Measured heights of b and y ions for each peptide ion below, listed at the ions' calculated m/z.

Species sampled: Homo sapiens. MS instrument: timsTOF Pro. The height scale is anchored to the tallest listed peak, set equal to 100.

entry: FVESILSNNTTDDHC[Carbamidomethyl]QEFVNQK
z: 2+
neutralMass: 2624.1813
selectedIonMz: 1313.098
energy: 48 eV
masses: [376.187, 389.214, 463.219, 488.283, 576.303, 635.351, 689.387, 1304.569]
heights: [77, 100, 83, 45, 56, 53, 40, 45]
ion: ["b(3)", "y(3)", "b(4)", "y(4)", "b(5)", "y(5)", "b(6)", "y(10)"]

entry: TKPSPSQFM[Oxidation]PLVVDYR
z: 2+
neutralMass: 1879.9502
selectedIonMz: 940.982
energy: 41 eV
masses: [338.182, 414.235, 453.209, 511.287, 552.278, 651.346, 861.483, 1020.482]
heights: [92, 54, 25, 44, 100, 52, 29, 92]
ion: ["y(2)", "b(4)", "y(3)", "b(5)", "y(4)", "y(5)", "y(7)", "b(9)"]

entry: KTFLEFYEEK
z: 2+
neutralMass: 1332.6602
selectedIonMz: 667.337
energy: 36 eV
masses: [230.150, 276.155, 405.198, 490.302, 568.261, 619.345, 715.330, 766.413, 844.372, 929.477, 957.456, 1104.525, 1205.573]
heights: [29, 100, 60, 88, 80, 13, 37, 93, 49, 51, 65, 13, 75]
ion: ["b(2)", "y(2)", "y(3)", "b(4)", "y(4)", "b(5)", "y(5)", "b(6)", "y(6)", "b(7)", "y(7)", "y(8)", "y(9)"]

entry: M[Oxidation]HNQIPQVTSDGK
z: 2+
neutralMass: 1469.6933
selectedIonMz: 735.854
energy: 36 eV
masses: [285.102, 399.145, 507.241, 527.203, 606.309, 640.287, 734.368, 737.340, 831.421, 944.505, 1186.606]
heights: [96, 84, 83, 100, 63, 72, 30, 73, 55, 61, 40]
ion: ["b(2)", "b(3)", "y(5)", "b(4)", "y(6)", "b(5)", "y(7)", "b(6)", "y(8)", "y(9)", "y(11)"]

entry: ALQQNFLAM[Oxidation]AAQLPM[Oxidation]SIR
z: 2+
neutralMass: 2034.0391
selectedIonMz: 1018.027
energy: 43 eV
masses: [441.246, 555.289, 619.323, 702.357, 732.407, 815.441, 860.466, 886.478, 1033.514, 1220.613]
heights: [55, 12, 65, 43, 96, 100, 61, 44, 23, 67]
ion: ["b(4)", "b(5)", "y(5)", "b(6)", "y(6)", "b(7)", "y(7)", "b(8)", "b(9)", "y(11)"]

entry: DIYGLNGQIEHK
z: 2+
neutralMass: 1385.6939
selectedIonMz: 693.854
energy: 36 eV
masses: [284.172, 392.182, 413.214, 449.203, 526.298, 562.287, 654.357, 676.330, 711.378, 733.352, 825.421, 861.410, 938.505, 995.527, 1103.537, 1158.590, 1240.596]
heights: [69, 39, 40, 92, 29, 42, 30, 39, 100, 22, 68, 22, 39, 45, 43, 41, 7]
ion: ["y(2)", "b(3)", "y(3)", "b(4)", "y(4)", "b(5)", "y(5)", "b(6)", "y(6)", "b(7)", "y(7)", "b(8)", "y(8)", "y(9)", "b(10)", "y(10)", "b(11)"]

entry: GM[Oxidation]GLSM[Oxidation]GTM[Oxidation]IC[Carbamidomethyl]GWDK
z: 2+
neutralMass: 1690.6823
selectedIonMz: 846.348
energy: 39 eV
masses: [205.064, 375.170, 462.202, 505.241, 609.237, 665.271, 666.259, 767.306, 778.355, 1026.438, 1027.426, 1083.460, 1230.495, 1317.527, 1487.633]
heights: [61, 53, 39, 49, 71, 100, 18, 70, 30, 53, 58, 57, 33, 32, 13]
ion: ["b(2)", "b(4)", "b(5)", "y(4)", "b(6)", "y(5)", "b(7)", "b(8)", "y(6)", "y(8)", "b(10)", "y(9)", "y(10)", "y(11)", "y(13)"]

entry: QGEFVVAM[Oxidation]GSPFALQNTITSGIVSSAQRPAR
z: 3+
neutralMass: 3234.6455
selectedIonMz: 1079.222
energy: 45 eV
masses: [349.706, 436.738, 462.198, 499.310, 561.267, 660.335, 731.372, 878.408, 935.429, 1022.461, 1107.603, 1179.630, 1253.148, 1288.666, 1338.200]
heights: [100, 50, 84, 71, 41, 78, 38, 22, 69, 10, 52, 33, 55, 47, 54]
ion: ["y(6)++", "y(8)++", "b(4)", "y(4)", "b(5)", "b(6)", "b(7)", "b(8)", "b(9)", "b(10)", "y(21)++", "y(23)++", "y(24)++", "y(25)++", "y(26)++"]

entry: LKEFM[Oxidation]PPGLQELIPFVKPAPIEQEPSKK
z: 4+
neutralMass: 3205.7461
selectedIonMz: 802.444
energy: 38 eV
masses: [242.186, 333.170, 358.701, 458.733, 459.293, 515.276, 518.297, 528.290, 579.305, 588.335, 612.335, 643.826, 665.333, 676.383, 700.368, 716.394, 725.917, 756.910, 762.385, 799.451, 805.437, 845.436, 847.977, 859.438, 904.519, 916.460, 928.505, 958.520, 961.062, 1025.583, 1029.544, 1055.573, 1126.610, 1146.154, 1157.602, 1174.665, 1181.666, 1223.663, 1271.718, 1286.645, 1399.729, 1450.826]
heights: [32, 28, 42, 42, 51, 37, 20, 78, 38, 28, 67, 16, 86, 43, 60, 22, 33, 24, 40, 14, 25, 26, 100, 29, 14, 36, 14, 11, 29, 32, 23, 27, 40, 14, 12, 32, 21, 29, 26, 22, 19, 20]
ion: ["b(2)", "b(5)++", "y(6)++", "b(8)++", "y(4)", "b(9)++", "b(4)", "y(9)++", "b(10)++", "y(5)", "y(11)++", "b(11)++", "b(5)", "y(12)++", "b(12)++", "y(6)", "y(13)++", "b(13)++", "b(6)", "y(14)++", "b(14)++", "y(7)", "y(15)++", "b(7)", "y(16)++", "b(8)", "b(16)++", "y(8)", "y(17)++", "y(18)++", "b(9)", "y(9)", "y(10)", "y(20)++", "b(10)", "y(21)++", "b(21)++", "y(11)", "y(23)++", "b(11)", "b(12)", "y(13)"]

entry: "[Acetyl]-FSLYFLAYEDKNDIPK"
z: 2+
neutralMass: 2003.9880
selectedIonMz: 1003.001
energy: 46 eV
masses: [244.166, 277.118, 357.250, 390.202, 553.266, 586.320, 700.334, 714.414, 813.418, 829.441, 884.455, 958.484, 1047.519, 1121.547, 1176.561, 1192.584, 1305.668, 1615.800, 1648.753]
heights: [74, 100, 23, 58, 59, 13, 28, 42, 36, 28, 28, 14, 16, 14, 25, 14, 14, 9, 6]
ion: ["y(2)", "b(2)", "y(3)", "b(3)", "b(4)", "y(5)", "b(5)", "y(6)", "b(6)", "y(7)", "b(7)", "y(8)", "b(8)", "y(9)", "b(9)", "y(10)", "y(11)", "y(13)", "b(13)"]

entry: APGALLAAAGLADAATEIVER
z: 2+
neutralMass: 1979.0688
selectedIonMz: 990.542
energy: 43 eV
masses: [304.162, 403.230, 410.240, 516.314, 523.324, 594.361, 665.398, 736.435, 793.457, 817.441, 888.479, 906.541, 977.578, 1003.505, 1074.543, 1092.605, 1163.642, 1187.627, 1244.648, 1315.685, 1335.727, 1386.722, 1457.759]
heights: [20, 36, 89, 54, 82, 64, 100, 46, 43, 52, 32, 66, 34, 51, 40, 39, 36, 11, 68, 21, 32, 54, 38]
ion: ["y(2)", "y(3)", "b(5)", "y(4)", "b(6)", "b(7)", "b(8)", "b(9)", "b(10)", "y(7)", "y(8)", "b(11)", "b(12)", "y(9)", "y(10)", "b(13)", "b(14)", "y(11)", "y(12)", "y(13)", "b(16)", "y(14)", "y(15)"]